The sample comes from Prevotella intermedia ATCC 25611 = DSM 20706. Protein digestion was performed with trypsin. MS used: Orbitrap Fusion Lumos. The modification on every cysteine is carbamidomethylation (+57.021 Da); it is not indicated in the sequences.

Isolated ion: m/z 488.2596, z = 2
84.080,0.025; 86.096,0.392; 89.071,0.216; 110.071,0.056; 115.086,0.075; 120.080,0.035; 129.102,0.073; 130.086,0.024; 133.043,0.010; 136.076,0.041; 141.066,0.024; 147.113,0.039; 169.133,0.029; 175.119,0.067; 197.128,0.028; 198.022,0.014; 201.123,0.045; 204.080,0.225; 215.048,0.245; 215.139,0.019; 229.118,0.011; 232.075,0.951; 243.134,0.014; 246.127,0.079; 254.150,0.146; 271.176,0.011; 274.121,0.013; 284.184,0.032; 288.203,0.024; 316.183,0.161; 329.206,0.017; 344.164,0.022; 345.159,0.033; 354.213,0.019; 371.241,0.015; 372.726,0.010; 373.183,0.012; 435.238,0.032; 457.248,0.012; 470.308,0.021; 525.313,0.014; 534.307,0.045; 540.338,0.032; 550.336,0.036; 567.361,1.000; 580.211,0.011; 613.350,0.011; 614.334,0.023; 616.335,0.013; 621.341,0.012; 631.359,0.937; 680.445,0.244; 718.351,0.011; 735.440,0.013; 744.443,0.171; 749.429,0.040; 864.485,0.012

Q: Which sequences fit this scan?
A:
* ACIPVM[+15.9949]LR (0.99)

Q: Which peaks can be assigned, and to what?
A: 86.096 = imm L/I, 133.043 = imm C(cam), 169.133 = internal-PV-CO, 175.119 = y1, 197.128 = internal-PV, 204.080 = a2, 232.075 = b2, 246.127 = internal-CI-CO, 271.176 = y2-NH3, 274.121 = internal-CI, 284.184 = y5-CH4SO++, 288.203 = y2, 316.183 = y5++, 344.164 = internal-PVM[+15.9949], 345.159 = b3, 371.241 = y3-CH4SO, 372.726 = y6++, 435.238 = y3, 457.248 = internal-IPVM[+15.9949], 470.308 = y4-CH4SO, 534.307 = y4, 567.361 = y5-CH4SO, 614.334 = y5-NH3, 631.359 = y5, 680.445 = y6-CH4SO, 744.443 = y6

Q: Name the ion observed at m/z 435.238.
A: m/z 435.238 is due to y3, that is, the last 3 residues (MLR), charge 1+.

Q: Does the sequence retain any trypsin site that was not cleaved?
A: No missed sites.

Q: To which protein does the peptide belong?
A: 3-oxoacyl-[acyl-carrier-protein] reductase (fabG, A0A0H5BA35), residues 125 to 132.